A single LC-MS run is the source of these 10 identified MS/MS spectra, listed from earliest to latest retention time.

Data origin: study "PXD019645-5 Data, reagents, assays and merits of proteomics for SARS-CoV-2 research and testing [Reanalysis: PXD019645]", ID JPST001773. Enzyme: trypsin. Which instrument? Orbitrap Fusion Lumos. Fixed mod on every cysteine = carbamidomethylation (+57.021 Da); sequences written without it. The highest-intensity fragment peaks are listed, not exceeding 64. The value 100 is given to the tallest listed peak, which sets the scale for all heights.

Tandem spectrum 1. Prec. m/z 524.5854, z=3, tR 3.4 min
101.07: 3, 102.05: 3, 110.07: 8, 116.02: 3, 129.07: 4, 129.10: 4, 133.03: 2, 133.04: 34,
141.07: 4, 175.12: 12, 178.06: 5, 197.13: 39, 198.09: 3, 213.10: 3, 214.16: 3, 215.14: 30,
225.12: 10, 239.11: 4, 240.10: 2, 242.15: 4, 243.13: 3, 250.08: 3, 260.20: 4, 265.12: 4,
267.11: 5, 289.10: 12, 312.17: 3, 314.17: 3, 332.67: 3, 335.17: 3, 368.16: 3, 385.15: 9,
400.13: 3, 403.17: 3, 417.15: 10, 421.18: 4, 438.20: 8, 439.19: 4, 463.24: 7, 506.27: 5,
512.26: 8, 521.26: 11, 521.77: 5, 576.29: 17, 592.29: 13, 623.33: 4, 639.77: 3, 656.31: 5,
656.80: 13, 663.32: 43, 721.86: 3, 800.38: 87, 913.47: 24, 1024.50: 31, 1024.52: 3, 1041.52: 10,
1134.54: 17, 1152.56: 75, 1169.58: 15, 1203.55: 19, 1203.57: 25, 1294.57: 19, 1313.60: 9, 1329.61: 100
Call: ELCQQIHAECKR
Match confidence: 99%
Error: -0.0 ppm
Explained intensity: 72%
Bond coverage: 10 of 11
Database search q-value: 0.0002
Residues whose order the peaks leave open: C10-K11
Annotation: 101.07 = Imm-Q | 102.05 = a1+ | 110.07 = Imm-H | 133.04 = Imm-C(cam) | 175.12 = y1+ | 214.16 = internal QI-CO | 215.14 = a2+ | 225.12 = b2-H2O+ | 242.15 = internal QI | 243.13 = b2+ | 289.10 = internal CQ | 385.15 = b3-H2O+ | 403.17 = b3+ | 417.15 = internal CQQ | 463.24 = y3+ | 512.26 = y8-H2O++ | 521.26 = y8++ | 576.29 = y9-H2O++ | 592.29 = y4+ | 656.31 = y10-H2O++ | 656.80 = y10-NH3++ | 663.32 = y5+ | 721.86 = y11++ | 800.38 = y6+ | 913.47 = y7+ | 1024.50 = y8-NH3+ | 1041.52 = y8+ | 1152.56 = y9-NH3+ | 1169.58 = y9+ | 1329.61 = y10+

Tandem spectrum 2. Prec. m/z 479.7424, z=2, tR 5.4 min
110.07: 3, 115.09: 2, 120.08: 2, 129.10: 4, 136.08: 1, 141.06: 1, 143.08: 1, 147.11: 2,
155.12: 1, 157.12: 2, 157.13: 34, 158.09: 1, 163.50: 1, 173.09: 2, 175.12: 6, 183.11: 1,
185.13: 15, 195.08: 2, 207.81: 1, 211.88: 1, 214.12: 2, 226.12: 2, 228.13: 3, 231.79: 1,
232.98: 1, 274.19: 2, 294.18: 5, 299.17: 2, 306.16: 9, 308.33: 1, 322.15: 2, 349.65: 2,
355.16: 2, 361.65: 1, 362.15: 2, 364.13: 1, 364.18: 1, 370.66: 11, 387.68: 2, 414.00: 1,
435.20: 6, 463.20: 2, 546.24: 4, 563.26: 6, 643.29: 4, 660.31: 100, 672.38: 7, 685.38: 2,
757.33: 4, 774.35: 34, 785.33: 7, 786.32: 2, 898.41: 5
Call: ALNPQEMR
Match confidence: 99%
Error: +0.0 ppm
Explained intensity: 73%
Bond coverage: 6 of 7
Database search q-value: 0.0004
Residues whose order the peaks leave open: A1-L2
Annotation: 157.13 = a2+ | 158.09 = y1-NH3+ | 175.12 = y1+ | 185.13 = b2+ | 226.12 = internal PQ | 228.13 = internal LN | 299.17 = b3+ | 306.16 = y2+ | 322.15 = y5-NH3++ | 355.16 = internal PQE | 387.68 = y6++ | 435.20 = y3+ | 546.24 = y4-NH3+ | 563.26 = y4+ | 643.29 = y5-NH3+ | 660.31 = y5+ | 757.33 = y6-NH3+ | 774.35 = y6+

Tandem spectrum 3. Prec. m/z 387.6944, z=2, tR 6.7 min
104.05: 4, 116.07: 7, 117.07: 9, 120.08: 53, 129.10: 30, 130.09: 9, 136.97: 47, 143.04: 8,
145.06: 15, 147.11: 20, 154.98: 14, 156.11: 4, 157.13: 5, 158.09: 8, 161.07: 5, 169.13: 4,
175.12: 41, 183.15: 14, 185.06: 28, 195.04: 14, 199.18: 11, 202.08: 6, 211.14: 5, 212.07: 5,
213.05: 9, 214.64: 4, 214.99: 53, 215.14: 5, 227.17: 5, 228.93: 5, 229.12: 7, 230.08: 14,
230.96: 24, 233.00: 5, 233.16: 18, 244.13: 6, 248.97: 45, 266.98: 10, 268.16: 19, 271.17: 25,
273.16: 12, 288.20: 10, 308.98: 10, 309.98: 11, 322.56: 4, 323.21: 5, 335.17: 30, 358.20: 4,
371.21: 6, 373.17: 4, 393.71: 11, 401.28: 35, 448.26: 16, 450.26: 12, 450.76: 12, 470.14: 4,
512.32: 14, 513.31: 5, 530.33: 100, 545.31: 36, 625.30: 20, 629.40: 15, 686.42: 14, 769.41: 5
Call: DNPLGMK
Match confidence: 90%
Error: +0.1 ppm
Explained intensity: 19%
Bond coverage: 4 of 6
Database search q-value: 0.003
Residues whose order the peaks leave open: D1-N2, G5-M6
Annotation: 104.05 = Imm-M | 129.10 = y1-H2O+ | 130.09 = y1-NH3+ | 147.11 = y1+ | 202.08 = a2+ | 212.07 = b2-H2O+ | 213.05 = b2-NH3+ | 230.08 = b2+ | 273.16 = y5++ | 335.17 = y3+ | 448.26 = y4+ | 545.31 = y5+

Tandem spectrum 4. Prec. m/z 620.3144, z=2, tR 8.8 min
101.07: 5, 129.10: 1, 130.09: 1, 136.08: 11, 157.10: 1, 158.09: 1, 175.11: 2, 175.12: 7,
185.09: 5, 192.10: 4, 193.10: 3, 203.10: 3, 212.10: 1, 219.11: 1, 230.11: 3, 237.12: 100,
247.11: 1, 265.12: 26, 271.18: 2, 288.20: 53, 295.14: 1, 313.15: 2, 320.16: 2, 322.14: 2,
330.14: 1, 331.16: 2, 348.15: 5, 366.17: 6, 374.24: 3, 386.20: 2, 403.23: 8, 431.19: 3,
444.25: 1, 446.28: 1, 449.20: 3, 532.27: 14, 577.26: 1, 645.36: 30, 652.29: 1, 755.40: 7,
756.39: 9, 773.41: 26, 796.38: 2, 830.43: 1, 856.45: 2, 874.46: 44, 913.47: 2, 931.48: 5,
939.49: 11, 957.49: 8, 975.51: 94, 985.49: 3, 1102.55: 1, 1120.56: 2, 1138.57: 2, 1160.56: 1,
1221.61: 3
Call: TYTTQLEDLR
Match confidence: 99%
Error: -0.0 ppm
Explained intensity: 90%
Bond coverage: 9 of 9
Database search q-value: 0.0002
Residues whose order the peaks leave open: none
Annotation: 101.07 = Imm-Q | 136.08 = Imm-Y | 158.09 = y1-NH3+ | 175.11 = internal TT-CO | 175.12 = y1+ | 185.09 = internal TT-H2O | 203.10 = internal TT | 212.10 = internal TQ-H2O | 230.11 = internal TQ | 237.12 = a2+ | 247.11 = b2-H2O+ | 265.12 = b2+ | 271.18 = y2-NH3+ | 288.20 = y2+ | 313.15 = internal TTQ-H2O | 331.16 = internal TTQ | 348.15 = b3-H2O+ | 366.17 = b3+ | 386.20 = y3-NH3+ | 403.23 = y3+ | 444.25 = internal TTQL | 449.20 = b4-H2O+ | 532.27 = y4+ | 577.26 = b5-H2O+ | 645.36 = y5+ | 755.40 = y6-H2O+ | 756.39 = y6-NH3+ | 773.41 = y6+ | 856.45 = y7-H2O+ | 874.46 = y7+ | 957.49 = y8-H2O+ | 975.51 = y8+ | 1120.56 = y9-H2O+ | 1138.57 = y9+

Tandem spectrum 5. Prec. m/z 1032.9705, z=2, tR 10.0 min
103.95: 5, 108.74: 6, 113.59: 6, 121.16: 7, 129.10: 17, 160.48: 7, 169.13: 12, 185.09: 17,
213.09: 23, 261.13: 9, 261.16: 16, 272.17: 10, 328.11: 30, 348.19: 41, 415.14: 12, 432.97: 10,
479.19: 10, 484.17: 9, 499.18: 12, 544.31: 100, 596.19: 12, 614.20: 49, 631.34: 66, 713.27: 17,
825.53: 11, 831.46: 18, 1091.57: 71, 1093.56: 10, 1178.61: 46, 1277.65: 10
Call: SSPDDGNDVSPYSLSPVSNK
Match confidence: 90%
Error: -0.9 ppm
Explained intensity: 79%
Bond coverage: 7 of 19
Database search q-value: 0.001
Residues whose order the peaks leave open: S1-V9, P11-Y12, S13-L14, P16-V17, N19-K20
Annotation: 129.10 = y1-H2O+ | 185.09 = internal SP | 213.09 = internal PD | 261.16 = y2+ | 328.11 = internal PDD | 348.19 = y3+ | 415.14 = internal SPDD | 484.17 = b5-H2O+ | 499.18 = internal PDDGN | 544.31 = y5+ | 614.20 = internal PDDGND | 631.34 = y6+ | 831.46 = y8+ | 1091.57 = y10+ | 1178.61 = y11+

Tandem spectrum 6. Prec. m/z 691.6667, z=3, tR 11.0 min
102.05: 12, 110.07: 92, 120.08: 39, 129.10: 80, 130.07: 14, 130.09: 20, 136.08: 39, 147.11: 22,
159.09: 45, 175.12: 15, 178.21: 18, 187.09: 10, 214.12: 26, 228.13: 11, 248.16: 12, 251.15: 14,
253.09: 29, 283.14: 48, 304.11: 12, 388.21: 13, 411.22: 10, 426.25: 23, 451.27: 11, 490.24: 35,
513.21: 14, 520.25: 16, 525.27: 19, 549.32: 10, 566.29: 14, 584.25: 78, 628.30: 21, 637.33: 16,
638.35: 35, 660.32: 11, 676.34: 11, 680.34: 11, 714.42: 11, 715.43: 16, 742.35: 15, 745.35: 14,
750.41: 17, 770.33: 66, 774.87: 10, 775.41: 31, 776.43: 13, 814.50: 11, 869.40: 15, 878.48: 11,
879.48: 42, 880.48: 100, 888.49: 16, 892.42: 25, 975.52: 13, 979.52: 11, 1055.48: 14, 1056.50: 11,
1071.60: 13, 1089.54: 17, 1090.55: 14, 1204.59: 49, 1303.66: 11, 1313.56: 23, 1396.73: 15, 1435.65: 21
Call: HDM[+15.9949]LAWVNDSLHLNYTK
Match confidence: 99%
Error: -0.1 ppm
Explained intensity: 54%
Bond coverage: 14 of 16
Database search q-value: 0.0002
Residues whose order the peaks leave open: H1-D2, M3-L4
Annotation: 110.07 = Imm-H | 129.10 = y1-H2O+ | 130.09 = y1-NH3+ | 136.08 = Imm-Y | 147.11 = y1+ | 159.09 = Imm-W | 214.12 = internal VN | 228.13 = internal LN | 248.16 = y2+ | 251.15 = internal LH | 253.09 = b2+ | 388.21 = y6++ | 411.22 = y3+ | 451.27 = internal SLHL | 513.21 = b4+ | 520.25 = b5-CH4SO+ | 525.27 = y4+ | 584.25 = b5+ | 638.35 = y5+ | 770.33 = b6+ | 774.87 = b13++ | 775.41 = y6+ | 869.40 = b7+ | 888.49 = y7+ | 975.52 = y8+ | 1090.55 = y9+ | 1204.59 = y10+ | 1303.66 = y11+ | 1435.65 = b12+

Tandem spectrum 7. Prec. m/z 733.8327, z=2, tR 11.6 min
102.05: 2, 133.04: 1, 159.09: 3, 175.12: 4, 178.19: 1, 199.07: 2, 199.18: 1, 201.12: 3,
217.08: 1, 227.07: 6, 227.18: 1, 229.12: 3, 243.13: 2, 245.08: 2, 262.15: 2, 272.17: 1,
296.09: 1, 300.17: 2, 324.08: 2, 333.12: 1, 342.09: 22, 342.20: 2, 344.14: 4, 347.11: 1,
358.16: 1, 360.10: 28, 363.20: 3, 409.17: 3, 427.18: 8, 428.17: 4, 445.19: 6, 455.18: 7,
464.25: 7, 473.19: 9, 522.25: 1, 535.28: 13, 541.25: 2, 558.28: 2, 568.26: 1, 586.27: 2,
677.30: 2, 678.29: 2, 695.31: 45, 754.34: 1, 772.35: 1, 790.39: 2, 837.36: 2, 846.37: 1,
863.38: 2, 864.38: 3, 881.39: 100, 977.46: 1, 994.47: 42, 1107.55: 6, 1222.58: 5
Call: EDDLLWCATTSR
Match confidence: 99%
Error: +0.1 ppm
Explained intensity: 91%
Bond coverage: 10 of 11
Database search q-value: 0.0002
Residues whose order the peaks leave open: E1-D2
Annotation: 102.05 = a1+ | 133.04 = Imm-C(cam) | 159.09 = Imm-W | 175.12 = y1+ | 199.18 = internal LL-CO | 201.12 = internal DL-CO | 217.08 = a2+ | 227.07 = b2-H2O+ | 227.18 = internal LL | 229.12 = internal DL | 245.08 = b2+ | 262.15 = y2+ | 272.17 = internal LW-CO | 300.17 = internal LW | 333.12 = internal CAT | 342.09 = b3-H2O+ | 342.20 = internal DLL | 344.14 = internal DDL | 347.11 = internal WC | 360.10 = b3+ | 363.20 = y3+ | 445.19 = a4+ | 455.18 = b4-H2O+ | 464.25 = y4+ | 473.19 = b4+ | 535.28 = y5+ | 558.28 = a5+ | 568.26 = b5-H2O+ | 586.27 = b5+ | 677.30 = y6-H2O+ | 678.29 = y6-NH3+ | 695.31 = y6+ | 754.34 = b6-H2O+ | 772.35 = b6+ | 863.38 = y7-H2O+ | 881.39 = y7+ | 977.46 = y8-NH3+ | 994.47 = y8+ | 1107.55 = y9+ | 1222.58 = y10+

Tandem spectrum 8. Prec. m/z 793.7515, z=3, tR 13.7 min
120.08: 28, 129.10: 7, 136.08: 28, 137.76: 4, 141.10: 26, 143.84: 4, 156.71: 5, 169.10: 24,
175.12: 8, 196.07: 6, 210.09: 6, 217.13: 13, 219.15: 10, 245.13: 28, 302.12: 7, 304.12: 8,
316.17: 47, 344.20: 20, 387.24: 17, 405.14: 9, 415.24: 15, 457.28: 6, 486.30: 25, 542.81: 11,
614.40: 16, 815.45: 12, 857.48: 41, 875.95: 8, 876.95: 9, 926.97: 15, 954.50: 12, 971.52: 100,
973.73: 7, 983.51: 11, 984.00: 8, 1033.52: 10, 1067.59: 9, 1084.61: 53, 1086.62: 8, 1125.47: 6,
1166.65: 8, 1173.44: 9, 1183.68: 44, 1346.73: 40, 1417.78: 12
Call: APFVLTSDMAYVINGGEKPTIR
Match confidence: 99%
Error: +0.9 ppm
Explained intensity: 82%
Bond coverage: 13 of 21
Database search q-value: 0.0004
Residues whose order the peaks leave open: A1-P2, L5-T6, S7-M9, G15-E17, P19-I21
Annotation: 120.08 = Imm-F | 136.08 = Imm-Y | 141.10 = a2+ | 169.10 = b2+ | 175.12 = y1+ | 217.13 = internal PF-CO | 245.13 = internal PF | 304.12 = internal TSD | 316.17 = b3+ | 344.20 = internal PFV | 387.24 = a4+ | 405.14 = internal SDMA | 415.24 = b4+ | 457.28 = internal PFVL | 486.30 = y4+ | 542.81 = y10++ | 614.40 = y5+ | 857.48 = y8+ | 875.95 = y16++ | 954.50 = y9-NH3+ | 971.52 = y9+ | 1067.59 = y10-NH3+ | 1084.61 = y10+ | 1166.65 = y11-NH3+ | 1183.68 = y11+ | 1346.73 = y12+ | 1417.78 = y13+

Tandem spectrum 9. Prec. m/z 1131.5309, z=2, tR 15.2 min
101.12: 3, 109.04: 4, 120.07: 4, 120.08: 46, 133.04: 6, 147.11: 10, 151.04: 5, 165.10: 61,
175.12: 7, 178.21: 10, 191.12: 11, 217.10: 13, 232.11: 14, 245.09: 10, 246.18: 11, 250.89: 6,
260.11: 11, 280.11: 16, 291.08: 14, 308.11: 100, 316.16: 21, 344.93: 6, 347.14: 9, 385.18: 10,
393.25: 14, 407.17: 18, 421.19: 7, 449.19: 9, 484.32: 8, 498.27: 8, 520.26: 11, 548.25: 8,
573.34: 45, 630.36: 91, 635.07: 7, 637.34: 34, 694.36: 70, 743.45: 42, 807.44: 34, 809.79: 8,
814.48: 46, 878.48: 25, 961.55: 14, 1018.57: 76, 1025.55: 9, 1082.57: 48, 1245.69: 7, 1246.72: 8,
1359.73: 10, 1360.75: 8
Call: FCVSDTENNLGFALGPM[+15.9949]FVK
Match confidence: 99%
Error: -1.1 ppm
Explained intensity: 76%
Bond coverage: 11 of 19
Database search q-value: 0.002
Residues whose order the peaks leave open: F1-C2, S4-L10, P16-M17
Annotation: 120.08 = Imm-F | 133.04 = Imm-C(cam) | 147.11 = y1+ | 232.11 = internal CV-CO | 246.18 = y2+ | 260.11 = internal CV | 280.11 = a2+ | 308.11 = b2+ | 347.14 = internal CVS | 393.25 = y3+ | 407.17 = b3+ | 449.19 = internal GPM[+15.9949]F | 573.34 = y5-CH4SO+ | 630.36 = y6-CH4SO+ | 637.34 = y5+ | 694.36 = y6+ | 743.45 = y7-CH4SO+ | 807.44 = y7+ | 814.48 = y8-CH4SO+ | 878.48 = y8+ | 961.55 = y9-CH4SO+ | 1018.57 = y10-CH4SO+ | 1025.55 = y9+ | 1082.57 = y10+ | 1245.69 = y12-CH4SO+ | 1359.73 = y13-CH4SO+

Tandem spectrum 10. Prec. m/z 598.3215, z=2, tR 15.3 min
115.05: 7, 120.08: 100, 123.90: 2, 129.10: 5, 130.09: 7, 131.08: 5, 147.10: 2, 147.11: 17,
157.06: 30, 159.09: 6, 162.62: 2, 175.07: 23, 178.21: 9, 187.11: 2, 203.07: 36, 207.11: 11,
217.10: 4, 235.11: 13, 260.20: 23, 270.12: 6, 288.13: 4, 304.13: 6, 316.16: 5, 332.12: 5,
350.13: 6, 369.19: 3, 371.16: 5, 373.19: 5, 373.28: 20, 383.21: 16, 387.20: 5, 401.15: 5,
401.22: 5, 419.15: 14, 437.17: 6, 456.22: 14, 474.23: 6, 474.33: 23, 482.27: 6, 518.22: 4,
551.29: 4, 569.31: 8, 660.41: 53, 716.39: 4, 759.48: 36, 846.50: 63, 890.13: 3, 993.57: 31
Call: SDFSVWTILK
Match confidence: 99%
Error: -0.0 ppm
Explained intensity: 82%
Bond coverage: 8 of 9
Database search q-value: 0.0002
Residues whose order the peaks leave open: S1-D2
Annotation: 120.08 = Imm-F | 129.10 = y1-H2O+ | 130.09 = y1-NH3+ | 147.11 = y1+ | 159.09 = Imm-W | 175.07 = a2+ | 187.11 = internal SV | 203.07 = b2+ | 207.11 = internal FS-CO | 217.10 = internal FS-H2O | 235.11 = internal FS | 260.20 = y2+ | 270.12 = internal WT-H2O | 288.13 = internal WT | 332.12 = b3-H2O+ | 350.13 = b3+ | 369.19 = internal VWT-H2O | 373.19 = internal SVW | 373.28 = y3+ | 383.21 = internal WTI-H2O | 387.20 = internal VWT | 401.22 = internal WTI | 419.15 = b4-H2O+ | 437.17 = b4+ | 474.23 = internal SVWT | 474.33 = y4+ | 518.22 = b5-H2O+ | 660.41 = y5+ | 759.48 = y6+ | 846.50 = y7+ | 993.57 = y8+